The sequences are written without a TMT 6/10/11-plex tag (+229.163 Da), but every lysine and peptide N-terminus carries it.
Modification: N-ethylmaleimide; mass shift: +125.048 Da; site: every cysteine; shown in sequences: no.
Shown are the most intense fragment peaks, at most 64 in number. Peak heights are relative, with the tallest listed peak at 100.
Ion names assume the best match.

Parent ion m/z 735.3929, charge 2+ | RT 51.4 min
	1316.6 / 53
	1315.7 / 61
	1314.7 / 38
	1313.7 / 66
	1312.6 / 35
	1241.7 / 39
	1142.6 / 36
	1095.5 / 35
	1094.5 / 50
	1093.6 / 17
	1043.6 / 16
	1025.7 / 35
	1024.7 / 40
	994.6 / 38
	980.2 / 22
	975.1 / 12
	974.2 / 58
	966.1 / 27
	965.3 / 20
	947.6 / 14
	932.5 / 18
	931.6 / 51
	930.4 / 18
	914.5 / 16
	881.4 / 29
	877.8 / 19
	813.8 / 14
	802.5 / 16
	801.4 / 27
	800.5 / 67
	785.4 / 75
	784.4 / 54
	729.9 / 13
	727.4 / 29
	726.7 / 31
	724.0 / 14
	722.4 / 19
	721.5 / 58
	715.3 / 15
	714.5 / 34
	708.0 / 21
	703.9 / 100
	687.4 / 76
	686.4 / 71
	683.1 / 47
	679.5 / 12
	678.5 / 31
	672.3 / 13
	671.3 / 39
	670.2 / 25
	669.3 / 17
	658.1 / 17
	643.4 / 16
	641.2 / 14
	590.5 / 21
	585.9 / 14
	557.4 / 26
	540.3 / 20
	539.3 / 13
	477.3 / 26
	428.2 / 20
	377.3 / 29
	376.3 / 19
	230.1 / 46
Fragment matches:
376.3,y1 +K
539.3,y2 +Y
686.4,y3 +F
930.4,y5 +ED
1093.6,y6 +Y
377.3,b1 +F
540.3,b2 +Y
669.3,b3 +E
784.4,b4 +D
931.6,b5 +F
1094.5,b6 +Y
726.7,prec-18^2
932.5,b5 13C
1095.5,b6 13C
Interpretation: FYEDFYK - 99%
Elemental formula: C67[13C]8H102N10[15N]2O18
Monoisotopic mass: 1468.7644 Da
Explained intensity: 21%
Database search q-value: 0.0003
Protein's organism: Mus musculus
Neutral mass: 1468.771 Da

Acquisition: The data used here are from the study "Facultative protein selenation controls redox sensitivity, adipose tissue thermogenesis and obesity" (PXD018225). Sample species: Mus musculus. Digestion was done with trypsin. The peptide ions were fragmented by CID; the mass spectrometer was LTQ Orbitrap Velos. Fragment tolerance: 0.5 m/z.